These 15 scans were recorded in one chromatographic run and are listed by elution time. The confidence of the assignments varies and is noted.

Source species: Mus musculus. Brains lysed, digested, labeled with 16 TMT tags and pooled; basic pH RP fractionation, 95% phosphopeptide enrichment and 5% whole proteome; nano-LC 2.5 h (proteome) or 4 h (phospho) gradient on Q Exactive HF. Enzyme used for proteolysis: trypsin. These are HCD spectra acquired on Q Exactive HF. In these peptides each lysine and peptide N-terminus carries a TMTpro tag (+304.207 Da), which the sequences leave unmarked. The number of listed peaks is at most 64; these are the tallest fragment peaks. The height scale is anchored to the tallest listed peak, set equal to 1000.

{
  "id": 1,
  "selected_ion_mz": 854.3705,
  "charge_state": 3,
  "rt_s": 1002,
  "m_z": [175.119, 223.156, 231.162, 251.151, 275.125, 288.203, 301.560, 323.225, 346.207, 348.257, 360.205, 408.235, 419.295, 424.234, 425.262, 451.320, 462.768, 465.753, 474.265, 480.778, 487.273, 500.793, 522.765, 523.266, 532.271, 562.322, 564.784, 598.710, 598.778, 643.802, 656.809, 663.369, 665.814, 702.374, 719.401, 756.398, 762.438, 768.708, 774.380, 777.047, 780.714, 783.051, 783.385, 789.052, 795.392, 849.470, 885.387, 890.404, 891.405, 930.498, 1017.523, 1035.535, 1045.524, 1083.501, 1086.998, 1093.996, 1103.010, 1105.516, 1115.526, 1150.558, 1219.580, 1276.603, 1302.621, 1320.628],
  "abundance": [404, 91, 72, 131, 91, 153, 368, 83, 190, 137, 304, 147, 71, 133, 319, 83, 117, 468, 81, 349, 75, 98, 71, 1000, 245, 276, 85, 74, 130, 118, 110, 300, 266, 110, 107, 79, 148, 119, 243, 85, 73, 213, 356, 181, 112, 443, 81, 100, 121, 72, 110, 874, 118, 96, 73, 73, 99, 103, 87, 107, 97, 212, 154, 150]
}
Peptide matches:
#1 REEQT(ph)DTS(ph)DGESVTHHIR | 0.90
#2 REEQT(ph)DT(ph)SDGESVTHHIR | 0.05
The fragments leave the site open.
Peak assignments (best match): y1 (175.119); int HI-CO (223.156); b1++ (231.162); int HI (251.151); int HH (275.125); y2 (288.203); b3++ (360.205); y3-NH3 (408.235); b4++ (424.234); y3 (425.262); b5-H3PO4++ (465.753); b6-H3PO4++ (523.266); y4 (562.322); y5 (663.369); b3-NH3 (702.374); b3 (719.401); y6 (762.438); y7 (849.470); b5-H3PO4 (930.498); y9-H2O (1017.523); y9 (1035.535); b6-H3PO4 (1045.524); y10 (1150.558); y11-H3PO4 (1219.580); y12-H3PO4 (1320.628)

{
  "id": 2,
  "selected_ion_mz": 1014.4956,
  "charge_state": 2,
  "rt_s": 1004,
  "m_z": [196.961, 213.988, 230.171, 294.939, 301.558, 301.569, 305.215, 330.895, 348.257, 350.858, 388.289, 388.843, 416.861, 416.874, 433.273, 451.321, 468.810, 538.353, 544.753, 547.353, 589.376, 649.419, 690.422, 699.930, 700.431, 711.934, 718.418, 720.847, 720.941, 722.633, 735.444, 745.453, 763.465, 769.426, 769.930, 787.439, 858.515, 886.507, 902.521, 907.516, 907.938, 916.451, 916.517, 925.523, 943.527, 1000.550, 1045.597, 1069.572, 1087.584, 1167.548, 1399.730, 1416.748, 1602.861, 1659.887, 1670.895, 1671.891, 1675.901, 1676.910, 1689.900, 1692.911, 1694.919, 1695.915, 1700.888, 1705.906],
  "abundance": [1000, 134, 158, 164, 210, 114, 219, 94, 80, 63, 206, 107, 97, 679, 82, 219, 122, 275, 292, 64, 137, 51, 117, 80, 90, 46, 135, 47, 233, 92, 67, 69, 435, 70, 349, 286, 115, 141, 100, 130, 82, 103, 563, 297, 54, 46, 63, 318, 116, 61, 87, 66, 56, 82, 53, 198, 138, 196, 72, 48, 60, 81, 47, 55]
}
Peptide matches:
#1 QRES(ph)VGGS(ph)PQSK | 0.99
Peak assignments: intact tag (305.215); b1 (433.273); y1 (451.321); y2 (538.353); b2 (589.376); a3 (690.422); b3 (718.418); y4-H2O (745.453); y4 (763.465); b4-H3PO4 (787.439); b5-H3PO4 (886.507); b6-H3PO4 (943.527); b7-H3PO4 (1000.550); y8-H3PO4 (1045.597); b8-H3PO4 (1167.548)

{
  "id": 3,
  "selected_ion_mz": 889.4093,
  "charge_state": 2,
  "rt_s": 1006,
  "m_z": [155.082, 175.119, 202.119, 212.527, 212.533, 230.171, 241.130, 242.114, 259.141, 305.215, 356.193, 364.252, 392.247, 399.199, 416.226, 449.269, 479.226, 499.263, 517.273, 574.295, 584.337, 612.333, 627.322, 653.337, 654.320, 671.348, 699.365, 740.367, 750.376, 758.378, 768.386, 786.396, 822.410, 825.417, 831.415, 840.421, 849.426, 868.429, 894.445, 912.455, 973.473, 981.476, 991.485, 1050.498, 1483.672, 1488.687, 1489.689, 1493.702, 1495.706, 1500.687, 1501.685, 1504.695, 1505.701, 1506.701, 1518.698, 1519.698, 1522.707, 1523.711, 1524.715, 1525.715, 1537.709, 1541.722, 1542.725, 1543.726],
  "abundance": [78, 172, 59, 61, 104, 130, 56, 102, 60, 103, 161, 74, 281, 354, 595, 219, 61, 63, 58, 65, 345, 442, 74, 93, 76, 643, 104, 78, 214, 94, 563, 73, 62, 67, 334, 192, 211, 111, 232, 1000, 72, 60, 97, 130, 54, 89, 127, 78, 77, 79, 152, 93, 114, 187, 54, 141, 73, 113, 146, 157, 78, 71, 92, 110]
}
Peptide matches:
#1 SGYSS(ph)PGSPGTPGSR | 0.98
Peak assignments: int PG (155.082); y1 (175.119); int PGS (242.114); intact tag (305.215); a1 (364.252); b1 (392.247); y4-NH3 (399.199); y4 (416.226); b2 (449.269); y5-H2O (499.263); y5 (517.273); y6 (574.295); a3 (584.337); b3 (612.333); y7-H2O (653.337); y7-NH3 (654.320); y7 (671.348); b4 (699.365); y8-H2O (740.367); y8 (758.378); b5-H3PO4 (768.386); precursor-H3PO4++ (840.421); y10-H2O (894.445); y10 (912.455); y11-H3PO4 (981.476)

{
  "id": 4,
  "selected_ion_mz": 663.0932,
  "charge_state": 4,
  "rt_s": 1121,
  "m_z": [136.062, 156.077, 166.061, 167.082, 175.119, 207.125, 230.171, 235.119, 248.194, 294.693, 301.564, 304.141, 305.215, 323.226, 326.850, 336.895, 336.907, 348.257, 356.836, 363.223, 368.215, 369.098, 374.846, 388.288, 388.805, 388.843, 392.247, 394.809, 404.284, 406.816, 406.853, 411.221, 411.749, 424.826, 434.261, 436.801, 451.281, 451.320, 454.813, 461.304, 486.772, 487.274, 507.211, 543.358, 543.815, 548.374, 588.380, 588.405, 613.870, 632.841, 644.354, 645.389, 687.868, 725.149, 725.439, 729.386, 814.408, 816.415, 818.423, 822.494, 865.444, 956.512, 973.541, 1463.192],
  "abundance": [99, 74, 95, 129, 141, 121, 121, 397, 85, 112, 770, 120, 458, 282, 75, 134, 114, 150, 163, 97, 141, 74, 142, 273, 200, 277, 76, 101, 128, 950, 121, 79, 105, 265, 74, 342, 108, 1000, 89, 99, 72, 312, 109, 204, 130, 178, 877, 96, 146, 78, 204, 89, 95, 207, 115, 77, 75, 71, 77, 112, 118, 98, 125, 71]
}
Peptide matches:
#1 VRPNSDLSNSTGQS(ph)PHHK | 0.60
#2 VRPNSDLSNST(ph)GQSPHHK | 0.35
The fragments leave the site open.
Peak assignments (best match): y2++ (294.693); intact tag (305.215); y3++ (363.223); b1 (404.284); y4++ (411.749); y1 (451.320); b6++ (487.274); b2-NH3 (543.358); b7++ (543.815); y2 (588.380); y9-H3PO4++ (632.841); b9++ (644.354); b10++ (687.868); y3 (725.439); b11-H2O++ (729.386); y4 (822.494); b14-H3PO4++ (865.444); b6-NH3 (956.512); b6 (973.541)

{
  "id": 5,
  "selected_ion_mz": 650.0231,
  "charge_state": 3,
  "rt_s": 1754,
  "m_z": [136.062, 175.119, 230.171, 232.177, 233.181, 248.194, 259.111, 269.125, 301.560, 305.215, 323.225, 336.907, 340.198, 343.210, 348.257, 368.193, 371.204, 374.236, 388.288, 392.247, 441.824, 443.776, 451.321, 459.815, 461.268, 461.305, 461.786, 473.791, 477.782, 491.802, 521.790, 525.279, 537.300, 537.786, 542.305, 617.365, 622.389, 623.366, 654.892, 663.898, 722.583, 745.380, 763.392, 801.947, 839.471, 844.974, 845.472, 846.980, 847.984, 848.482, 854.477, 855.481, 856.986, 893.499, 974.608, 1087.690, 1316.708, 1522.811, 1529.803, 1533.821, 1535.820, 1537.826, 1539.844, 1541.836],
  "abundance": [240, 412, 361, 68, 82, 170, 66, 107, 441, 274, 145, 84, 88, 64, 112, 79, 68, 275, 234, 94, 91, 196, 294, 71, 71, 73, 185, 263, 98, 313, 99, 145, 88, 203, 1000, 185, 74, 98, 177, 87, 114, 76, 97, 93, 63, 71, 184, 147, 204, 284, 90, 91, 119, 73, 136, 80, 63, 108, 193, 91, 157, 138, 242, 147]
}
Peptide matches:
#1 SS(ph)SQSIKPGNVR | 0.50
#2 SSS(ph)QSIKPGNVR | 0.25
#3 SSSQS(ph)IKPGNVR | 0.15
#4 S(ph)SSQSIKPGNVR | 0.10
The fragments leave the site open.
Peak assignments (best match): y1 (175.119); int PGN (269.125); intact tag (305.215); int PGNV (368.193); y3-NH3 (371.204); b1 (392.247); b2-H3PO4 (461.268); y5-NH3 (525.279); y5 (542.305); precursor-H3PO4+++ (617.365); b7-H3PO4++ (654.892); b5-H3PO4 (763.392); y6 (974.608); y7 (1087.690)

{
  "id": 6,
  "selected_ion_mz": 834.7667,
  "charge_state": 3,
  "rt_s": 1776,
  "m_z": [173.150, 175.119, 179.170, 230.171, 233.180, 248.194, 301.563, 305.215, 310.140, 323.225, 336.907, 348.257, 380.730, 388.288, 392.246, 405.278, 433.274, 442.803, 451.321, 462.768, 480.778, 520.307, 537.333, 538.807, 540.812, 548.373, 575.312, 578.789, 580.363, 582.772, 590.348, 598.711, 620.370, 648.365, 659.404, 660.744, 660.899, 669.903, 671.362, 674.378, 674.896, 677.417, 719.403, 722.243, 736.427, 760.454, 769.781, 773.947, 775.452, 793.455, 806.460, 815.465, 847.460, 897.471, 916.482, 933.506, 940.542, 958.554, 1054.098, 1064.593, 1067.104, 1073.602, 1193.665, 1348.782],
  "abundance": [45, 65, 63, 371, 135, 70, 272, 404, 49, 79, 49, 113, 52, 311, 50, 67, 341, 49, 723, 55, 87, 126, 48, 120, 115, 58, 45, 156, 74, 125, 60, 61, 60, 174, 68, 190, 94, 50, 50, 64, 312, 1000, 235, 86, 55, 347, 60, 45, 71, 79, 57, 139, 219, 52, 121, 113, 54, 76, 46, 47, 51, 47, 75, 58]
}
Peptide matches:
#1 QSQAQS(ph)KPTT(ph)PEK | 0.98
Peak assignments: intact tag (305.215); y4-H3PO4++ (380.730); a1 (405.278); b1 (433.274); y1 (451.321); b2 (520.307); y2 (580.363); a3 (620.370); b3 (648.365); y3-H2O (659.404); b7-H3PO4++ (674.896); y3 (677.417); b4 (719.403); y4-H3PO4 (760.454); b9-H3PO4++ (773.947); b5 (847.460); b6-H3PO4 (916.482); y6-H3PO4 (958.554); b7-H3PO4 (1348.782)

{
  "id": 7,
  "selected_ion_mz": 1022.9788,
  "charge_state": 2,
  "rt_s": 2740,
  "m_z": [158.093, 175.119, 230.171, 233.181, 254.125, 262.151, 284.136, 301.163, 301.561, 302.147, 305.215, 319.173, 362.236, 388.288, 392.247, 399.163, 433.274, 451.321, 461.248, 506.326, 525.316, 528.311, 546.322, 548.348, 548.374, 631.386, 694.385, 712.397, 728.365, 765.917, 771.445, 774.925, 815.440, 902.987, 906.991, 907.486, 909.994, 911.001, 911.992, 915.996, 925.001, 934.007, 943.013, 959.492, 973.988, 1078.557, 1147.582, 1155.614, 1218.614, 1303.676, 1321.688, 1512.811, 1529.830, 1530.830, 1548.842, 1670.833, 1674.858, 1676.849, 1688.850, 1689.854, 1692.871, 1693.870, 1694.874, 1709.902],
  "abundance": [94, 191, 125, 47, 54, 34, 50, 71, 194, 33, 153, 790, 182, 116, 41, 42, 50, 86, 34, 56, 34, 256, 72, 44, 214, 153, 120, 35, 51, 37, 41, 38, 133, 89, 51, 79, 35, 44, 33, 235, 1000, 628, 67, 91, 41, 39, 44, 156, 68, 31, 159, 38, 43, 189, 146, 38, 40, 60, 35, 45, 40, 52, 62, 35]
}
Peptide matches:
#1 GPS(ph)PS(ph)PVGSPASVAQSR | 0.95
Peak assignments: y1-NH3 (158.093); y1 (175.119); y2 (262.151); intact tag (305.215); b1 (362.236); y4 (461.248); b3-H3PO4 (528.311); y8 (815.440); y10 (959.492); precursor-H3PO4++ (973.988); y12 (1155.614); y14-H3PO4 (1321.688)

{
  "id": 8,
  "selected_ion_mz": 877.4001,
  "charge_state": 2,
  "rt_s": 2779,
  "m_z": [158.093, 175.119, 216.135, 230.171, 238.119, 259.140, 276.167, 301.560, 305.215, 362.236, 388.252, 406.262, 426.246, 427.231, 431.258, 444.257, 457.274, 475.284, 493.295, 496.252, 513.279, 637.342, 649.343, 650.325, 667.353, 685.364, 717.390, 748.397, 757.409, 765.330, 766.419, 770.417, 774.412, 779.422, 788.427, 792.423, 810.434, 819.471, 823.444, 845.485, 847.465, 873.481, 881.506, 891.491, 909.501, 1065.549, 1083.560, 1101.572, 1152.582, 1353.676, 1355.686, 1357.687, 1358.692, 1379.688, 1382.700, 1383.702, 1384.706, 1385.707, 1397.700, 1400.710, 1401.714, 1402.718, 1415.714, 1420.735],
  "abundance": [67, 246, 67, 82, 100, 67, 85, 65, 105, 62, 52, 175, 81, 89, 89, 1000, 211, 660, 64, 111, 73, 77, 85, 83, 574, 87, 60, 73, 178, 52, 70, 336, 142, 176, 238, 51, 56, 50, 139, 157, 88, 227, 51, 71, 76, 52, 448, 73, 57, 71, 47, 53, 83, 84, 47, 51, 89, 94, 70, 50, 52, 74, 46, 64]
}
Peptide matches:
#1 TS(ph)PYGVPGS(ph)PATR | 0.99
Peak assignments: y1-NH3 (158.093); y1 (175.119); y2-NH3 (259.140); y2 (276.167); intact tag (305.215); b1 (406.262); y4-H2O (426.246); y4-NH3 (427.231); y4 (444.257); b2-H3PO4 (475.284); y5-H3PO4 (513.279); y7-H3PO4 (667.353); y7 (765.330); y8-H3PO4 (766.419); b5-H3PO4 (792.423); y9-H3PO4 (823.444); b6-H3PO4 (891.491); y11-H3PO4 (1083.560)

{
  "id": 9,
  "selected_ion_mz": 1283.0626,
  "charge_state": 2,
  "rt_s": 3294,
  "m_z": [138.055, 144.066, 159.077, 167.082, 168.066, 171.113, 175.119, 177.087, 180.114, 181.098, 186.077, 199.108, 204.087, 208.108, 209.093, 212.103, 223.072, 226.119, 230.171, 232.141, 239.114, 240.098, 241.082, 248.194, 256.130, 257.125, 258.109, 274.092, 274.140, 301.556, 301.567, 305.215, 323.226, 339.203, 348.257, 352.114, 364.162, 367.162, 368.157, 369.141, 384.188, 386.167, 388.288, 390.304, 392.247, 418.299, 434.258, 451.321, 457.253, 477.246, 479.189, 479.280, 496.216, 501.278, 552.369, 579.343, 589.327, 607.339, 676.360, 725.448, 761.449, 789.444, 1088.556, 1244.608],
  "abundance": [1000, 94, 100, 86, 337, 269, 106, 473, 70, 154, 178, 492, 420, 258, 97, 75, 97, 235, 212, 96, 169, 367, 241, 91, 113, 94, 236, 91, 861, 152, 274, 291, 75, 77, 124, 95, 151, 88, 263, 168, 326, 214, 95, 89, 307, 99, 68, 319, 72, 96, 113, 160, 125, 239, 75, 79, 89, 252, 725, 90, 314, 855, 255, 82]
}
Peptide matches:
#1 SSQS(ph)LPSDSS(ph)PQLQQEQPTG | 0.80
#2 anything else | 0.20
Peak assignments: y2-H2O (159.077); y2 (177.087); y3-H2O (256.130); y3 (274.140); intact tag (305.215); int PQL (339.203); int QQE-H2O (368.157); y4-H2O (384.188); int QQE (386.167); b1 (392.247); b2 (479.280); a3 (579.343); b3-H2O (589.327); b3 (607.339); b4-H3PO4 (676.360); b5-H3PO4 (789.444); b8-H3PO4 (1088.556)

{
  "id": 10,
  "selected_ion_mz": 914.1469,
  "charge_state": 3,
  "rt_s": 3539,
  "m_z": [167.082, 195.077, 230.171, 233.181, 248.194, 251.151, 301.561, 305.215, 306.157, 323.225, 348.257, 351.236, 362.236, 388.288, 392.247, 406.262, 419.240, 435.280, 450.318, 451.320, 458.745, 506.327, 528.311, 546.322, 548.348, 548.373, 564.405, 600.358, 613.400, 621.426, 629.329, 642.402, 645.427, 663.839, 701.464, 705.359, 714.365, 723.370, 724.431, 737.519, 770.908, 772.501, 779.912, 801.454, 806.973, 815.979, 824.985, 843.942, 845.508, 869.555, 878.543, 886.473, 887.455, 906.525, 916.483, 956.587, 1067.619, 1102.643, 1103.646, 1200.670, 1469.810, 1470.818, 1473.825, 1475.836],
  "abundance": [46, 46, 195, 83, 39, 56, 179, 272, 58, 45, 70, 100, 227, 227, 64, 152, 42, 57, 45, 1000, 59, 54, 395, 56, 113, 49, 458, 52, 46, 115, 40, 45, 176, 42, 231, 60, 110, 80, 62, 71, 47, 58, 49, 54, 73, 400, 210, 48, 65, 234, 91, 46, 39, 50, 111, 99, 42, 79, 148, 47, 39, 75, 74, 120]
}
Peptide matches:
#1 SRPSS(ph)DLNNSTLQSPAHLK | 0.65
#2 SRPS(ph)SDLNNSTLQSPAHLK | 0.35
The fragments leave the site open.
Peak assignments (best match): intact tag (305.215); int PAH (306.157); y3++ (351.236); b1 (392.247); int PAHL (419.240); y5++ (435.280); y1 (451.320); b6-H3PO4++ (458.745); b2 (548.348); y2 (564.405); b9-H3PO4++ (629.329); y3 (701.464); b11-H3PO4++ (723.370); y4 (772.501); b12-H3PO4++ (779.912); b5-H3PO4 (801.454); b13-H3PO4++ (843.942); y5 (869.555); b14-H3PO4++ (887.455); b6-H3PO4 (916.483); y6 (956.587); y7-NH3 (1067.619)

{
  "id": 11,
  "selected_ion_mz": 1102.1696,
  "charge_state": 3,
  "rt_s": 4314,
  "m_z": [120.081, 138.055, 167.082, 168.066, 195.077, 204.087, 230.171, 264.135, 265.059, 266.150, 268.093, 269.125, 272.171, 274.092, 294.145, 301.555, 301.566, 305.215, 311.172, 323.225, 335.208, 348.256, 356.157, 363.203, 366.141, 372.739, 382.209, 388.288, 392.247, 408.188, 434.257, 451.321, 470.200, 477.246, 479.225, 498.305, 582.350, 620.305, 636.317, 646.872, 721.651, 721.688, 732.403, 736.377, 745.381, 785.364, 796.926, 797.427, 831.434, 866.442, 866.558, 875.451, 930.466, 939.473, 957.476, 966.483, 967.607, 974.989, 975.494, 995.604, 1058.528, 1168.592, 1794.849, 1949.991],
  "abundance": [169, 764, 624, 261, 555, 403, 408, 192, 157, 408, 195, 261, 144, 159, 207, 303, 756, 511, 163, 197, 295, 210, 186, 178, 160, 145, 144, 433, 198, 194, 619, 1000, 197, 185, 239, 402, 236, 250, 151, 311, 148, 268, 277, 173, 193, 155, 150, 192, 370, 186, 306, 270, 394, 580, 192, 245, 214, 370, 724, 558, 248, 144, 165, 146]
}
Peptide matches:
#1 EKEPAEGNES(ph)SEAPS(ph)PVNAM(ox)NSFV | 0.75
#2 EKEPAEGNES(ph)SEAPSPVNAM(ox)NS(ph)FV | 0.10
#3 EKEPAEGNESS(ph)EAPS(ph)PVNAM(ox)NSFV | 0.05
The fragments leave the site open.
Peak assignments (best match): imm(F) (120.081); intact tag (305.215); int PVN (311.172); int PVNA (382.209); b1 (434.257); b3++ (498.305); b5++ (582.350); y6-CH4SO (620.305); b6++ (646.872); b8++ (732.403); b9++ (796.926); b9++ 13C (797.427); b10-H3PO4++ (831.434); b2 (866.558); y9-CH4SO (930.466); b12-H3PO4++ (939.473); a3 (967.607); b13-H3PO4++ (974.989); b13-H3PO4++ 13C (975.494); b3 (995.604)

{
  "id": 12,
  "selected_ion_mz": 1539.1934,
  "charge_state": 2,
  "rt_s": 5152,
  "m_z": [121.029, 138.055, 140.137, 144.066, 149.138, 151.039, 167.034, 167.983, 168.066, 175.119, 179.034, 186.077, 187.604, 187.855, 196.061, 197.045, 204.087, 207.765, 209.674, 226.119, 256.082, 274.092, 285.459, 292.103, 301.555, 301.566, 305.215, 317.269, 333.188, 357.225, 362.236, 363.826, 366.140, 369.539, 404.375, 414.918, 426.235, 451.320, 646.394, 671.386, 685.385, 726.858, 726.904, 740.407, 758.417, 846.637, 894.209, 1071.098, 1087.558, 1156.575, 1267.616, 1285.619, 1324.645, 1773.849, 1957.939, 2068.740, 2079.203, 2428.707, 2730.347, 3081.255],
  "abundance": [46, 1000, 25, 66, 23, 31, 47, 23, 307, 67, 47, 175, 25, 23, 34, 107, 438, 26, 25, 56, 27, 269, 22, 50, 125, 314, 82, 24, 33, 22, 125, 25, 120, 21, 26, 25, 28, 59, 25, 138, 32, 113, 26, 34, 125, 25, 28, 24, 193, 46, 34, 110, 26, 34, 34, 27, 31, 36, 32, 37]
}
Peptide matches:
#1 GPPEGSETM(ox)PYIDES(ph)PTMSPQLSAR | 0.90
Peak assignments: y1 (175.119); intact tag (305.215); y3 (333.188); b1 (362.236); y6 (671.386); b4 (685.385); y7-H2O (740.407); y7 (758.417); y10 (1087.558); y11-H3PO4 (1156.575); b10-H2O (1285.619); y16-H3PO4 (1773.849)

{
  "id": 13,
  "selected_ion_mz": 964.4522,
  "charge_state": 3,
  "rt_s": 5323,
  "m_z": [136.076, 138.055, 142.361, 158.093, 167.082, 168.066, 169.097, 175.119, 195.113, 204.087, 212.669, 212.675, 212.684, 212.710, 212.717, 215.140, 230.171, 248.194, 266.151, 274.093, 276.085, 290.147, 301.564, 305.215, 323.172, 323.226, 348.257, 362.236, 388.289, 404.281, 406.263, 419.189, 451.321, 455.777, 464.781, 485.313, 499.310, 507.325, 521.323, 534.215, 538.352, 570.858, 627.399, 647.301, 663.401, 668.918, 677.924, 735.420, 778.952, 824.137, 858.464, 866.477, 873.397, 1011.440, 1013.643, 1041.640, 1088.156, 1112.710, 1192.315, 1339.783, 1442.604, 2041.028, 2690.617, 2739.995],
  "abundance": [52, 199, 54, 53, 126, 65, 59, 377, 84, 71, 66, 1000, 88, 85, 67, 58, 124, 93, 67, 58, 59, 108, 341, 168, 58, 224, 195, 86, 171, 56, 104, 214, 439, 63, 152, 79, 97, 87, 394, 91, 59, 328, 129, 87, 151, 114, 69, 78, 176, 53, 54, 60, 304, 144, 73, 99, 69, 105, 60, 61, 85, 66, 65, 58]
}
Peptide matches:
#1 RPTPATLVLTSDQS(ph)S(ph)PEIDEDR | 0.90
Peak assignments: y1-NH3 (158.093); y1 (175.119); y2 (290.147); intact tag (305.215); y3 (419.189); b6-H2O++ (455.777); b6++ (464.781); b7++ (521.323); y4 (534.215); b8++ (570.858); b9++ (627.399); y5 (647.301); b10-H2O++ (668.918); b10++ (677.924); b12++ (778.952); y7 (873.397); a7 (1013.643); b7 (1041.640)

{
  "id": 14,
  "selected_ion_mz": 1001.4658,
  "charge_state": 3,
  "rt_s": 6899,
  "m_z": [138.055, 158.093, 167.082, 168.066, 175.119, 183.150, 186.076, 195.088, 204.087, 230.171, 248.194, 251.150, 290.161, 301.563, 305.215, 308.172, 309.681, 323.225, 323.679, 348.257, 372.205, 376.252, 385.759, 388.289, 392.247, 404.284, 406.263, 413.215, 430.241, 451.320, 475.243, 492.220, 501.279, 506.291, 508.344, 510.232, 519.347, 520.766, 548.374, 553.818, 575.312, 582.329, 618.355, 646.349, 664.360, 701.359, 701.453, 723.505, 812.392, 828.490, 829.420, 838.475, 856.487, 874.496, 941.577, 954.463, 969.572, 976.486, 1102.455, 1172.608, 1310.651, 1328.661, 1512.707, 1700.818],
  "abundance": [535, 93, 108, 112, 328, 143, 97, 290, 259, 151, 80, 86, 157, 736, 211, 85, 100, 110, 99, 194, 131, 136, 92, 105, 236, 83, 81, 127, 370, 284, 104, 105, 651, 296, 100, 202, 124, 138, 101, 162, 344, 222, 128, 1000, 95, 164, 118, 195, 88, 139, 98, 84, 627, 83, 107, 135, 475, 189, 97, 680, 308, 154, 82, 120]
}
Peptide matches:
#1 SNS(ph)APLIHGLSDSS(ph)PVFQAEAPSAR | 0.75
#2 SNS(ph)APLIHGLSDS(ph)SPVFQAEAPSAR | 0.10
The fragments leave the site open.
Peak assignments (best match): y1-NH3 (158.093); y1 (175.119); int HG (195.088); int IH (251.150); intact tag (305.215); int IHG (308.172); b1 (392.247); y4-NH3 (413.215); y4 (430.241); y5 (501.279); b2 (506.291); b8-H3PO4++ (553.818); b3-H3PO4 (575.312); b9-H3PO4++ (582.329); b4-H3PO4 (646.349); y7 (701.359); y8-NH3 (812.392); y8 (829.420); b6-H3PO4 (856.487); b6 (954.463); b7-H3PO4 (969.572); y9 (976.486); y11 (1172.608); y13-H3PO4 (1328.661); y17-H3PO4 (1700.818)

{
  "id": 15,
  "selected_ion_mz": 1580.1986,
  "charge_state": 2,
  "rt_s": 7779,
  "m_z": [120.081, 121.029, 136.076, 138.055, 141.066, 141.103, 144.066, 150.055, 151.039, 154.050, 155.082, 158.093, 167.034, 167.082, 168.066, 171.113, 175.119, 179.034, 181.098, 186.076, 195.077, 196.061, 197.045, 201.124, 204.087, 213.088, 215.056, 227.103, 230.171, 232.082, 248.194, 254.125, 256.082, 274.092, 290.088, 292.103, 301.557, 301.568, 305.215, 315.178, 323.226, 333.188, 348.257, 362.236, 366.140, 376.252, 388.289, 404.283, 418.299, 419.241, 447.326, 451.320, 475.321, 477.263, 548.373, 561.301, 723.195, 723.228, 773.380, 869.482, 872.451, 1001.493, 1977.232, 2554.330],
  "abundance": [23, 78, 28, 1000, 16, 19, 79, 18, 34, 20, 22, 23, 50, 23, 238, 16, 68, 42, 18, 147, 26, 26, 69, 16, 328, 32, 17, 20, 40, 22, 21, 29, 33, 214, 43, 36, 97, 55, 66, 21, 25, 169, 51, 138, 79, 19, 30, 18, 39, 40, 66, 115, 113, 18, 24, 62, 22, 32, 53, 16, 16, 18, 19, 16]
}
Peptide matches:
#1 GLPS(ph)NNS(ph)LDFLDEEYEVPDLDGTR | 0.60
#2 GLPS(ph)NNSLDFLDEEY(ph)EVPDLDGTR | 0.25
#3 anything else | 0.15
The fragments leave the site open.
Peak assignments (best match): imm(F) (120.081); imm(Y) (136.076); y1-NH3 (158.093); y1 (175.119); intact tag (305.215); y3-H2O (315.178); y3 (333.188); b1 (362.236); a2 (447.326); b2 (475.321); y5 (561.301); y7 (773.380); b6-H3PO4 (869.482); y8 (872.451); y9 (1001.493)